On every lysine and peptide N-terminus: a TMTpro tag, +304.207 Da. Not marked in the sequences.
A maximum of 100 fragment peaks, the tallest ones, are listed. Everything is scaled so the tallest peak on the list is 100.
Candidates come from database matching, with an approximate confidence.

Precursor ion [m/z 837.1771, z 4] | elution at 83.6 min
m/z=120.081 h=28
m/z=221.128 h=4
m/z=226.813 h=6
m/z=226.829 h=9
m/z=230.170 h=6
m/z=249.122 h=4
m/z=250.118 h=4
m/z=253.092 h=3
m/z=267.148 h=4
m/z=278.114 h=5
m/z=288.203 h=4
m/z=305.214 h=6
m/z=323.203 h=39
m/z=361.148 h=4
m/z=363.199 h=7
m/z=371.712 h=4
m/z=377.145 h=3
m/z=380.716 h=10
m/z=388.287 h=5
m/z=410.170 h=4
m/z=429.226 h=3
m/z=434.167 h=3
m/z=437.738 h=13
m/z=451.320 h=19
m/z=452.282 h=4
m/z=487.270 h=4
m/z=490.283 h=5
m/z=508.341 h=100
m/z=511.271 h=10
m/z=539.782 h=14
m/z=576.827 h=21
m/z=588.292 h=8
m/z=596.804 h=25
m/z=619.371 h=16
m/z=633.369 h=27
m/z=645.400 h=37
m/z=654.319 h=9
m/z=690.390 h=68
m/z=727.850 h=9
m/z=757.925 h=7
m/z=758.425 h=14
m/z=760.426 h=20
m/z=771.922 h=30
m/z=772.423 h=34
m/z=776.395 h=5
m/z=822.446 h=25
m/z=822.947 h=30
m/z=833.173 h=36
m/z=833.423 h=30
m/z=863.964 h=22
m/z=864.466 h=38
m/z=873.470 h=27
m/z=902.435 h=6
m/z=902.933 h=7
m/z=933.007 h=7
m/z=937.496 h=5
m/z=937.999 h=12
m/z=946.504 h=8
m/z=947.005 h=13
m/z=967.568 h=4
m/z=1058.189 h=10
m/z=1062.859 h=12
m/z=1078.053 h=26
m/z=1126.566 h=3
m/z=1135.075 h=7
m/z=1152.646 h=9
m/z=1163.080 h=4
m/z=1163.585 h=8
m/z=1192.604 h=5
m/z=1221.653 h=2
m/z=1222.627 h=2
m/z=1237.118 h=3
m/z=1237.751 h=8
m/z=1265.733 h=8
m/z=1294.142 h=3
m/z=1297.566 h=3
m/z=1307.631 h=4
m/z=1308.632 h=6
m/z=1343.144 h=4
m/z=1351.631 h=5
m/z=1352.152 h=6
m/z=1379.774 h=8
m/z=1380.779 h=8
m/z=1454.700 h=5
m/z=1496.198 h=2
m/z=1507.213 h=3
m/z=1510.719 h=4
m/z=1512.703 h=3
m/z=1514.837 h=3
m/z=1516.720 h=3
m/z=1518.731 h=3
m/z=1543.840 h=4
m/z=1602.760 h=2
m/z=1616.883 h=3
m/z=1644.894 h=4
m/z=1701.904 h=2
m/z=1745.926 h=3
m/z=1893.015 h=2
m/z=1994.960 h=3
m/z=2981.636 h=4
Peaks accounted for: F immonium = 120.081 | internal TF-CO = 221.128 | internal TF = 249.122 | internal NY-CO = 250.118 | internal DH = 253.092 | internal NY = 278.114 | intact tag = 305.214 | y3 2+ = 323.203 | y4-H2O 2+ = 371.712 | internal FDN = 377.145 | y4 2+ = 380.716 | internal FFD = 410.170 | y5-NH3 2+ = 429.226 | internal FDNG = 434.167 | y5 2+ = 437.738 | y1 = 451.320 | b1 = 452.282 | y2 = 508.341 | y6 2+ = 511.271 | y7 2+ = 539.782 | b8 2+ = 576.827 | y8-NH3 2+ = 588.292 | y8 2+ = 596.804 | b9 2+ = 633.369 | y3 = 645.400 | y9 2+ = 654.319 | b10 2+ = 690.390 | y10 2+ = 727.850 | y4 = 760.426 | b11 2+ = 771.922 | b11 2+ iso1 = 772.423 | b12 2+ = 822.446 | b12 2+ iso1 = 822.947 | b13-H2O 2+ = 863.964 | b13-H2O 2+ iso1 = 864.466 | y13 2+ = 902.435 | y13 2+ iso1 = 902.933 | b14-H2O 2+ = 937.496 | b14 2+ = 946.504 | b14 2+ iso1 = 947.005 | b5 = 967.568 | b8 = 1152.646 | b18 2+ = 1163.080 | b18 2+ iso1 = 1163.585 | y8 = 1192.604 | b9 = 1265.733 | y9 = 1307.631 | y9 iso1 = 1308.632 | b10 = 1379.774 | b10 iso1 = 1380.779 | y10 = 1454.700
Match: FRPYVGAGINYTTFFDNGFNDHGK, probability 99%
Chemical formula: C143[13C]14H223N35[15N]4O42 | Precursor error: -2.1 ppm | Bonds covered: 17 of 23

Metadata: The digest was prepared with trypsin. Acquisition was done on Orbitrap Fusion Lumos.